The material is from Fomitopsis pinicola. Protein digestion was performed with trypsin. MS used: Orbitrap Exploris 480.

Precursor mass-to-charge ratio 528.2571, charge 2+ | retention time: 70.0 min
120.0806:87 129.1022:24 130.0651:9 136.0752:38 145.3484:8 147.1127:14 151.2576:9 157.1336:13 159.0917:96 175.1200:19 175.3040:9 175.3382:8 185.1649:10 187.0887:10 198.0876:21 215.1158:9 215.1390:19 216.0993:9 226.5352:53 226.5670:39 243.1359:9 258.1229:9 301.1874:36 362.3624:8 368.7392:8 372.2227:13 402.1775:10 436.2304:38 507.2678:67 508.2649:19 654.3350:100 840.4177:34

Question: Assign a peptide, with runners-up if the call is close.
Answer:
  GSAWFAGFGR, probability 99%

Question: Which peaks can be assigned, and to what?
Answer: 175.1200 y(1) +R | 436.2304 y(4) +GFG | 507.2678 y(5) +A | 654.3350 y(6) +F | 840.4177 y(7) +W | 216.0993 b(3) +GSA | 402.1775 b(4) +W | 215.1158 y(2)-NH3 | 198.0876 b(3)-H2O | 258.1229 internal AW | 120.0806 immonium F | 159.0917 immonium W

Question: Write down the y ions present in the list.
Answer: y1, y4, y5, y6 and y7.

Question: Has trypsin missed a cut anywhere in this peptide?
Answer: The peptide contains none.

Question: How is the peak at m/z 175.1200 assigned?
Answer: The ion y(1) gives the peak at m/z 175.1200; it corresponds to the last residue (R), charge 1+.

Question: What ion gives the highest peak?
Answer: m/z 654.3350 = y(6); the last 6 residues (FAGFGR), charge 1+.